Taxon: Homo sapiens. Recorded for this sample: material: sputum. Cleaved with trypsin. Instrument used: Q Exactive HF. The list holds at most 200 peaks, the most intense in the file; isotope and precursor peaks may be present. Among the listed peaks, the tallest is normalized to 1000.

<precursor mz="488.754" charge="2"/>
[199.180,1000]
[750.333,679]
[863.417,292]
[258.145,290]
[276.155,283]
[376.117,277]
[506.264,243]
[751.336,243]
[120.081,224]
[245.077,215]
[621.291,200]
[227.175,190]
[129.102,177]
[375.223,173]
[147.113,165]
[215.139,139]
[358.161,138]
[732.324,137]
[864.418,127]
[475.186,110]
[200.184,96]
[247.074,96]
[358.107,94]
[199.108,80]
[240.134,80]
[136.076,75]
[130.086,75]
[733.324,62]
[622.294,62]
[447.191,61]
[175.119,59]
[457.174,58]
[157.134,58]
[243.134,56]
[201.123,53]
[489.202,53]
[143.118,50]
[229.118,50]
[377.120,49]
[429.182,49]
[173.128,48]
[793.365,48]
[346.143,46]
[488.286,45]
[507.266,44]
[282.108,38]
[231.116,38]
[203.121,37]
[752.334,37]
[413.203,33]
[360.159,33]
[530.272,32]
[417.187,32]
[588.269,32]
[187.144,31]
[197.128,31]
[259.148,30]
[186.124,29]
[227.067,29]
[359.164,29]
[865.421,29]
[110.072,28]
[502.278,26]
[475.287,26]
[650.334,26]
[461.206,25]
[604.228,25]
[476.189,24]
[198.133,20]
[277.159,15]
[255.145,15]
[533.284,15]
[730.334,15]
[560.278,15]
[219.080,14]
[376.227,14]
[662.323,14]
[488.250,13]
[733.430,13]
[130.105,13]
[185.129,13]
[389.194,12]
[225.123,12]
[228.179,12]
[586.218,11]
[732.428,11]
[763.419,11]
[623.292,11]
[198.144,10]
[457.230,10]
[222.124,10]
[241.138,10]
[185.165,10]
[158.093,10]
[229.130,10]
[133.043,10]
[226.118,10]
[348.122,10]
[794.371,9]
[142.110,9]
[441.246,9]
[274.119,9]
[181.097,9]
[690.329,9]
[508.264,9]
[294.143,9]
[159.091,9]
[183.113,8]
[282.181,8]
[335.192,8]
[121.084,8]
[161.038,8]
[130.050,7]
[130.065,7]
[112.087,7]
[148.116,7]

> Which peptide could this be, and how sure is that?
LLEDMVEK
Probability correct: 0.99

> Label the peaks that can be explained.
129.102: y1-H2O | 130.086: y1-NH3 | 147.113: y1 | 148.116: y1 isotope | 199.180: a2 | 200.184: a2 isotope | 201.123: VE-CO internal | 203.121: MV-CO internal | 215.139: LE-CO internal | 219.080: DM-CO internal | 225.123: LE-H2O internal | 227.067: ED-H2O internal | 227.175: b2 | 228.179: b2 isotope | 229.118: VE internal | 231.116: MV internal | 243.134: LE internal | 245.077: ED internal | 247.074: DM internal | 258.145: y2-H2O | 259.148: y2-H2O isotope | 276.155: y2 | 277.159: y2 isotope | 346.143: DMV internal | 358.107: EDM-H2O internal | 358.161: LED internal | 359.164: LED internal isotope | 360.159: MVE internal | 375.223: y3 | 376.117: EDM internal | 376.227: y3 isotope | 377.120: EDM internal isotope | 475.186: EDMV internal | 476.189: EDMV internal isotope | 488.250: y4-H2O | 489.202: LEDM internal | 506.264: y4 | 507.266: y4 isotope | 621.291: y5 | 622.294: y5 isotope | 623.292: y5 2nd isotope | 732.324: y6-H2O | 733.324: y6-H2O isotope | 750.333: y6 | 751.336: y6 isotope | 752.334: y6 2nd isotope | 863.417: y7 | 864.418: y7 isotope | 865.421: y7 2nd isotope

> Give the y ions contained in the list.
y1, y2, y3, y4, y5, y6 and y7.

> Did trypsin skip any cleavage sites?
Zero missed sites.

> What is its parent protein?
Mammaglobin-B (SCGB2A1, O75556), residues 24 to 31.